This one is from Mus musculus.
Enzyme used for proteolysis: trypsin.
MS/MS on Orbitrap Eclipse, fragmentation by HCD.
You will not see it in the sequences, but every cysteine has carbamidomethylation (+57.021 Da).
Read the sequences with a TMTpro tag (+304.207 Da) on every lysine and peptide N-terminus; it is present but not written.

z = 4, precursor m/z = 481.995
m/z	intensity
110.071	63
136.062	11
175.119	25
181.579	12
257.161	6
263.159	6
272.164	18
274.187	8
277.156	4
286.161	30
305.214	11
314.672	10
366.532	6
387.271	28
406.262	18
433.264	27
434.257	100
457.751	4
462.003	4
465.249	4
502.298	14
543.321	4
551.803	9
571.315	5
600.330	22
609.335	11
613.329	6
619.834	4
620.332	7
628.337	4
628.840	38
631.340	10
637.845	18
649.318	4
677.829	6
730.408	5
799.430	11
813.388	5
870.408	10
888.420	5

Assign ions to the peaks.
110.07 imm. H, 175.12 y(1)+, 257.16 y(2)-NH3+, 274.19 y(2)+, 277.16 b(2)-H2O++, 286.16 b(2)++, 305.21 tag ion, 314.67 b(3)++, 387.27 y(3)+, 406.26 a(1)+, 434.26 b(1)+, 502.30 y(4)+, 543.32 a(2)+, 551.80 y(9)-H3PO4++, 571.32 b(2)+, 600.33 y(10)-H3PO4++, 613.33 y(5)-H2O+, 628.34 b(3)+, 628.84 y(11)-H3PO4++, 631.34 y(5)+, 649.32 y(10)++, 677.83 y(11)++, 730.41 y(6)+, 799.43 y(7)-H3PO4+

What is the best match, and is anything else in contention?
EHGPFRS[Phospho]VEDLVR 99%

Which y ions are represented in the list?
y1, y2, y3, y4, y5, y6, y10 and y11.

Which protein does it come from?
Endonuclease/exonuclease/phosphatase family domain-containing protein 1 (Eepd1, Q3TGW2), residues 167 to 179.

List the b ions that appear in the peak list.
b1, b2 and b3.